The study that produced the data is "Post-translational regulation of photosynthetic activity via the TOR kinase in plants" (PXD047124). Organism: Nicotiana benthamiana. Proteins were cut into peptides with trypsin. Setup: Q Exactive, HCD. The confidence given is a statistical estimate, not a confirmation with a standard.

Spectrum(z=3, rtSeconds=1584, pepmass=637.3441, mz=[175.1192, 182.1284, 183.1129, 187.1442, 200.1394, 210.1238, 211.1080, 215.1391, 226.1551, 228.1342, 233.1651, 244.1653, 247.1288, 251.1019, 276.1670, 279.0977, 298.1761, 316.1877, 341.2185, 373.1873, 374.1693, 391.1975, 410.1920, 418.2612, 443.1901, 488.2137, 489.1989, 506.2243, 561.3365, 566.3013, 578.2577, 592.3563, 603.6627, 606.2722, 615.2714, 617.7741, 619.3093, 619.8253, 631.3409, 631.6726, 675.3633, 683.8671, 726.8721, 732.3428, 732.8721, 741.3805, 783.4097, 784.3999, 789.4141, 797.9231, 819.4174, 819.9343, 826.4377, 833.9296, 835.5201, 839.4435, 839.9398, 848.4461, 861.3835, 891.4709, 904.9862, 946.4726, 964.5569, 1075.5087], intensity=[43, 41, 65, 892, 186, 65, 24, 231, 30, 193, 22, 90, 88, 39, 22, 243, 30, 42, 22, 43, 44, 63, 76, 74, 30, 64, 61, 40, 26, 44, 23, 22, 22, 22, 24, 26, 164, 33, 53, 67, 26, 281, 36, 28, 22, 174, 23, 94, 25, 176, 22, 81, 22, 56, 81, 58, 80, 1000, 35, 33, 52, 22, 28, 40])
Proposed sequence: TLTIDMRDEPGARPIPK (0.99)
Molecular formula: C82H140N24O26S | Share of listed intensity explained: 62% | Bond coverage: 8 of 16 | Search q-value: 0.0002 | Measured neutral mass: 1909.010 Da
Peak identities: 848.45 is y15 2+ | 187.14 is a2 | 683.87 is y12 2+ | 215.14 is b2 | 797.92 is y14 2+ | 741.38 is y13 2+ | 244.17 is y2 | 835.52 is y8 | 839.94 is y15-NH3 2+ | 418.26 is y8 2+ | 631.67 is parent-NH3 3+ | 839.44 is y15-H2O 2+ | 833.93 is b15 2+ | 631.34 is parent-H2O 3+ | 904.99 is y16 2+ | 316.19 is b3 | 1075.51 is b9 | 298.18 is b3-H2O | 226.16 is y2-H2O | 964.56 is y9 | 789.41 is y14-NH3 2+ | 592.36 is int PGARPI | 732.87 is y13-NH3 2+ | 946.47 is b8 | 603.66 is y16 3+